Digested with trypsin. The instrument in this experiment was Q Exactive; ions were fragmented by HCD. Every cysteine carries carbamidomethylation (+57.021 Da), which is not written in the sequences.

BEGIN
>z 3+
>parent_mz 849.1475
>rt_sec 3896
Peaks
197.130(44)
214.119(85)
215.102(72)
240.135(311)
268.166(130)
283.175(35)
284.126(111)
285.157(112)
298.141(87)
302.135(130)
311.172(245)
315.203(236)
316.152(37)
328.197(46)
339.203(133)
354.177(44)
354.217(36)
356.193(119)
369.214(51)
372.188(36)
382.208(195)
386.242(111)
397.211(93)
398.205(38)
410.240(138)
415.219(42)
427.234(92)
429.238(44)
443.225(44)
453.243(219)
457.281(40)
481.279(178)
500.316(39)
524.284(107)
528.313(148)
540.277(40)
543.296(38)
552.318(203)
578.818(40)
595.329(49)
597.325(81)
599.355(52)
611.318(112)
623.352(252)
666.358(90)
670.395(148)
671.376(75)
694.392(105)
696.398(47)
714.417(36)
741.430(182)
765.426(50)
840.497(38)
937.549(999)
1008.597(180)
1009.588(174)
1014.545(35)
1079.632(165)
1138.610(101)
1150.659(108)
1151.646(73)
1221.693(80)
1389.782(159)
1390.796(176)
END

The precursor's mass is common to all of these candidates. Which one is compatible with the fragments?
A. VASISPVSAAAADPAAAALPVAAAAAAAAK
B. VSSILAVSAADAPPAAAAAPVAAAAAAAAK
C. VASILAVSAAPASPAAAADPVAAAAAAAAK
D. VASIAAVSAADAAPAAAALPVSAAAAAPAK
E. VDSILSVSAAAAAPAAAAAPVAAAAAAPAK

Option: E; peptide: VDSILSVSAAAAAPAAAAAPVAAAAAAPAK. Matched b and y ion counts: 0 for A, 2 for B, 0 for C, 6 for D and 19 for E.

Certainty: confident, 99%
Explained peaks:
y(11)	937.549
AAP internal	240.135
AAAP internal	311.172
y(3)	315.203
PAAAA internal	382.208
y(9)	741.430
y(12)	1008.597
PVAAAA internal	481.279
y(17) 13C	1390.796
y(13)	1079.632
y(17)	1389.782
b(5)	528.313
y(8)	670.395
PVAAA internal	410.240
AAPV internal	339.203
b(3)	302.135
APV internal	268.166
AAAA internal	285.157
y(4)	386.242
b(3)-H2O	284.126
y(14)	1150.659
b(13)-H2O	1138.610
b(4)-H2O	397.211
DSI-H2O internal	298.141
AAA internal	214.119
b(6)-H2O	597.325
y(15)	1221.693
b(2)	215.102
y(7)	599.355
y(4)-NH3	369.214
b(7)-H2O	696.398
DSIL internal	429.238
PV internal	197.130
b(4)	415.219
y(5)	457.281
y(10)	840.497
DSI internal	316.152
b(7)	714.417
b(11)	1014.545